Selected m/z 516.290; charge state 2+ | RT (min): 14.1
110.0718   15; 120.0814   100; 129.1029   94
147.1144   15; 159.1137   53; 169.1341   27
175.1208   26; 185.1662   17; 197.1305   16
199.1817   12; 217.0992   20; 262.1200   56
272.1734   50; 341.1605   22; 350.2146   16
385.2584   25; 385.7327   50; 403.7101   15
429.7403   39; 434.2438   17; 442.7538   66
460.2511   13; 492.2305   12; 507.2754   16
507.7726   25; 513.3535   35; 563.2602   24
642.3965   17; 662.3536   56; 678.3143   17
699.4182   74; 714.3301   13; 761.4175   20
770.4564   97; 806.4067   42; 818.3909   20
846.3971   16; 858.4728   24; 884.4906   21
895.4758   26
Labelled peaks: F immonium (120.0814), y1 (175.1208), b2 (262.1200), y2 (272.1734), y6^2 (350.2146), y3 (385.2584), y7^2 (385.7327), y8-NH3^2 (434.2438), y8^2 (442.7538), p-NH3^2 (507.7726), y4 (513.3535), y5 (642.3965), y6 (699.4182), y7 (770.4564)
Suggested sequence: FNAGEKIPR
Posterior probability: 99%
PTMs: none
Chemical formula: C46H74N14O13
Calculated monoisotopic mass: 1030.5560 Da
Matched intensity: 50%
Bond coverage: 8 of 8
Precursor neutral mass: 1030.565 Da
Peptide ends: one end was not made by the enzyme

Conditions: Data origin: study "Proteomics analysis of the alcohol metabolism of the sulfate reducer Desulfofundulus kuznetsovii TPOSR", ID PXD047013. The sample derives from Desulfofundulus sp. TPOSR. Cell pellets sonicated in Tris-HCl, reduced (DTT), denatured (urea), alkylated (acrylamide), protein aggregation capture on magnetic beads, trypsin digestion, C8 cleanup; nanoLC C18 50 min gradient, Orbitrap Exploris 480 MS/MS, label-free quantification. Recorded for this sample: strain: TPOSR (DSM 110707); genome: GCF_011393055.1; material: cells; treatment: methanol (20 mM) as electron donor; time: mid-exponential phase. The proteins underwent trypsin digestion. MS instrument: Orbitrap Exploris 480 | fragmentation: HCD.